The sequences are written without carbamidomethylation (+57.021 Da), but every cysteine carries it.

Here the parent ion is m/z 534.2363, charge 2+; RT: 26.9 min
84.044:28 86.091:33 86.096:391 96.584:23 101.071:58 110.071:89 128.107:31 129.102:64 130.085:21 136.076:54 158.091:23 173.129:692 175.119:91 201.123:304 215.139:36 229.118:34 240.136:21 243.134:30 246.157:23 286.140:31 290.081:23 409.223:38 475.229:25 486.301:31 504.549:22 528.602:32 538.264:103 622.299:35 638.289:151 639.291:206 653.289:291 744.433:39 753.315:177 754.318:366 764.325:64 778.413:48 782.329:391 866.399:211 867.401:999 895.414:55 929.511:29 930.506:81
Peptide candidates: {"GDIEDEYAR": "very high, 99%"}
PTMs: none
Monoisotopic mass: 1066.4567 Da
Mass error: +1.2 ppm
Intensity explained: 29%
Bonds covered: 7 of 8
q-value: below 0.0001
Protein match: C2H2-type domain-containing protein (TGME49_239070, S8FB06)
Position in protein: 401-409
Organism: Toxoplasma gondii
Ion assignments:
y6	782.329
imm(L/I)	86.096
y5	653.289
y4	538.264
y1	175.119
y6-18	764.325
y7	895.414
imm(Y)	136.076
y3	409.223
b3	286.140
imm(E-18)	84.044
y2	246.157
y1-17	158.091

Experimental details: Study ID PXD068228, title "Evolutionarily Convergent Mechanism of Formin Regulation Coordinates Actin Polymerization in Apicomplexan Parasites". The sample comes from Toxoplasma gondii ME49. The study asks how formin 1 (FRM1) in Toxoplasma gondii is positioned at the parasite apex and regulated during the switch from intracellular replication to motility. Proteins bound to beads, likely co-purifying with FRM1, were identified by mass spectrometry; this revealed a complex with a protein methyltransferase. Recorded for this sample: strain: ME49; extract: in-gel tryptic digest. The digesting enzyme was trypsin. Mass spectrometer used: Orbitrap Eclipse.